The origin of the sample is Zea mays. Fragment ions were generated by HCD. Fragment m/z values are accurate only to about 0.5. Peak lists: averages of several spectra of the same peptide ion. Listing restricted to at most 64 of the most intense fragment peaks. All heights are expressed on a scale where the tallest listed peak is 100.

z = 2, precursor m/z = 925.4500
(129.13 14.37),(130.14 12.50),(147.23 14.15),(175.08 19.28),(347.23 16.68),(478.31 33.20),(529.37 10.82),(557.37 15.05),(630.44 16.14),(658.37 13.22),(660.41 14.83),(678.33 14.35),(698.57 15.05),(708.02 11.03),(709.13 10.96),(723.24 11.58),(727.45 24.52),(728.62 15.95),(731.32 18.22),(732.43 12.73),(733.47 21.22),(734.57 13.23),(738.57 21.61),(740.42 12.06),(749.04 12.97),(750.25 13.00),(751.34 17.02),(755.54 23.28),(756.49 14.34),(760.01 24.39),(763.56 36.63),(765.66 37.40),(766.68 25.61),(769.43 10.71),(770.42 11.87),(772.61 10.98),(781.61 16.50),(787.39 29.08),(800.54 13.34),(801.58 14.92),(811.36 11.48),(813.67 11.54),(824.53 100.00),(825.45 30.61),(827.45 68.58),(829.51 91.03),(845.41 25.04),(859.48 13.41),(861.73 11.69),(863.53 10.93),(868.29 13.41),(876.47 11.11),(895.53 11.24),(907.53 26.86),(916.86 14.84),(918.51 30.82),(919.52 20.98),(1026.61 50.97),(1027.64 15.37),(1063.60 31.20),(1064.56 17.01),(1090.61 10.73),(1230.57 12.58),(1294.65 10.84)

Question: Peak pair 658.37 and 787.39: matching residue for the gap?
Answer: Subtraction gives 129.02, which matches the residue mass of glutamate (E) (129.04).

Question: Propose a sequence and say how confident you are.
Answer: KENGGATEPAAPPPADAEK
Probability correct: 0.99

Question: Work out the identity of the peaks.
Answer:
129.13 → y1-H2O
147.23 → y1
347.23 → y3
478.31 → b10(2+)
529.37 → a6
557.37 → b6
630.44 → y6
658.37 → b7
727.45 → y7
769.43 → b8-H2O
770.42 → b8-NH3
787.39 → b8
824.53 → y8
825.45 → y8 iso1
861.73 → y18(2+)
895.53 → y9
1026.61 → b11
1027.64 → b11 iso1
1063.60 → y11
1064.56 → y11 iso1

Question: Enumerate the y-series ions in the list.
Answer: y1, y3, y6, y7, y8, y9, y11 and y18.